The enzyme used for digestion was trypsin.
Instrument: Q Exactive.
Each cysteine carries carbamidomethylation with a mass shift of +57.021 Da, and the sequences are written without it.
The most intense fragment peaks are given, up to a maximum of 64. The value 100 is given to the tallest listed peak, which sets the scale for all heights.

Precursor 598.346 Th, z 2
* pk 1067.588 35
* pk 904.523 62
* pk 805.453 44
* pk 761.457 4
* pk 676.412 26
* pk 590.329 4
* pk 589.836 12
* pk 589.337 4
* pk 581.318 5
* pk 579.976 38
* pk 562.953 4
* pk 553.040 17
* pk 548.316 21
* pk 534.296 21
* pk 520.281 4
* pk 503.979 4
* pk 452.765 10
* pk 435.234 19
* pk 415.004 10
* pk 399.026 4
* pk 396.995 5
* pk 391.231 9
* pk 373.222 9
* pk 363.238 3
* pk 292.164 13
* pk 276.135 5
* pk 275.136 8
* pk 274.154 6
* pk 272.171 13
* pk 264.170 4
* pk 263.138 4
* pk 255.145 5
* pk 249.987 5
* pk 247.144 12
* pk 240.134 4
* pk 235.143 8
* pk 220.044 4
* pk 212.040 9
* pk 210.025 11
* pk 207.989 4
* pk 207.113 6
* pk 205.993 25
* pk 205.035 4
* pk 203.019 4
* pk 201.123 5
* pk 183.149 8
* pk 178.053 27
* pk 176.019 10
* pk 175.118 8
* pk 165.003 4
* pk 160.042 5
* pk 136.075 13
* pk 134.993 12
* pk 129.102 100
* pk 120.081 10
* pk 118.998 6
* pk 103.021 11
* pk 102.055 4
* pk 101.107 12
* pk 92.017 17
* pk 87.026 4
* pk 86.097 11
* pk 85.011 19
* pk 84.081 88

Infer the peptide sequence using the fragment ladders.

From precursor m/z 598.346 and charge 2+, the neutral mass comes to 1194.677 Da.

In the y series, reading runs from the C-terminus and begins at water plus a proton (19.018):
y1 175.118: +156.100 = R
y2 272.171: +97.053 = P
y3 435.234: +163.063 = Y
y4 548.316: +113.082 = L/I
y5 676.412: +128.096 = K
y6 805.453: +129.041 = E
y7 904.523: +99.070 = V
y8 1067.588: +163.065 = Y
Intact peptide (MH+) less the final y ion: 128.10 = K

We read the b series from the N-terminus, starting from a proton (1.007):
b2 292.164: +291.157 = a gap (could be K + Y, in either order)
b3 391.231: +99.067 = V
b4 520.281: +129.050 = E
b6 761.457: +241.176 = a gap (could be K + L/I, in either order)
Delta (MH+ - H2O - last b): 416.22 = a gap (residues unknown)

The matched peptide is KYVEKLYPR, calculated mass 1194.676 Da. The steps do not tell L from I, so the letters chosen there are not shown by the ladders.

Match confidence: very strong, 99%
Labelled peaks:
84.081 → imm(K-17)
86.097 → imm(L/I)
101.107 → a1
102.055 → imm(E)
136.075 → imm(Y)
175.118 → y1
235.143 → internal YV-28
255.145 → y2-17
263.138 → internal YV
264.170 → a2
272.171 → y2
274.154 → b2-18
275.136 → b2-17
292.164 → b2
363.238 → a3
373.222 → b3-18
391.231 → b3
435.234 → y3
452.765 → y7^2+
520.281 → b4
534.296 → y8^2+
548.316 → y4
589.337 → p-18^2+
589.836 → p-17^2+
676.412 → y5
761.457 → b6
805.453 → y6
904.523 → y7
1067.588 → y8